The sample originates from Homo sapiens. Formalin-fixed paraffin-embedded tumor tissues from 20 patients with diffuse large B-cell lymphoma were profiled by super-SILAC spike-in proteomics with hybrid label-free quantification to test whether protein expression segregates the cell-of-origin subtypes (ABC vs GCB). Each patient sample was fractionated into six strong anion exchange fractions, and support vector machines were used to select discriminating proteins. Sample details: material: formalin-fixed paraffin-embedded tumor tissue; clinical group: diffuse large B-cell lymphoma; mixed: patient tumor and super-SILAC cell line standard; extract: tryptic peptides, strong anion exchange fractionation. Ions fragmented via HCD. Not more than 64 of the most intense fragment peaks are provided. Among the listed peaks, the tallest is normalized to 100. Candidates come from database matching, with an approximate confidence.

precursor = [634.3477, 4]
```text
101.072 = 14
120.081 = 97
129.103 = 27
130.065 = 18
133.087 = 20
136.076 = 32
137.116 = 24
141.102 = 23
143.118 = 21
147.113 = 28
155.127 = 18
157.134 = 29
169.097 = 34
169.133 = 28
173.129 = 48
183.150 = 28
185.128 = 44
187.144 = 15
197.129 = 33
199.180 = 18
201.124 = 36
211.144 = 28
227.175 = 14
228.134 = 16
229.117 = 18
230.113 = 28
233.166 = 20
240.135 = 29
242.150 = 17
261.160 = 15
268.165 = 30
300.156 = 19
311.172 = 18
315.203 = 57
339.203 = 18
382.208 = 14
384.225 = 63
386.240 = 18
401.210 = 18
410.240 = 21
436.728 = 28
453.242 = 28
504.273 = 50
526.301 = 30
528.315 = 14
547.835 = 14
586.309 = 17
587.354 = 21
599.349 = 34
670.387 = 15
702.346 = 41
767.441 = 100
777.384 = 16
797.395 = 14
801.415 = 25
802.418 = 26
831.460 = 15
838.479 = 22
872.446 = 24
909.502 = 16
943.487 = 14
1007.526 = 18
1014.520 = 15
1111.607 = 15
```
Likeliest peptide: LADPSAFVAAAPVAAATTAAPAAAAAPAK (firm)
Chemical formula: C114H184N30O35
Monoisotopic mass: 2533.3540 Da
Precursor error: +3.0 ppm
Backbone bonds with an ion: 16 of 28
Protein: Large ribosomal subunit protein uL10 (RPLP0, P05388)
Location: 269-297
Protein's organism: Homo sapiens
Measured neutral mass: 2533.362 Da
Annotated peaks: y9 at 767.44, imm(F) at 120.08, y9++ at 384.23, y3 at 315.20, b2 at 185.13, b7 at 702.35, y2-NH3 at 201.12, int. AP at 169.10, y7 at 599.35, int. PV at 197.13, int. APV at 268.17, a2 at 157.13, int. AAP at 240.14, y1 at 147.11, int. PAAAAA at 453.24, int. PV-CO at 169.13, y1-H2O at 129.10, b8 isotope at 802.42, b8 at 801.42, b9 at 872.45, int. AP-CO at 141.10, y10 at 838.48, int. PVAAA at 410.24, b3 at 300.16, y4 at 386.24, int. AAPV at 339.20, int. AAAP at 311.17, int. VAA at 242.15, y8 at 670.39, y13 at 1111.61, b11 at 1014.52, b10 at 943.49, int. PAAAA at 382.21, y6 at 528.32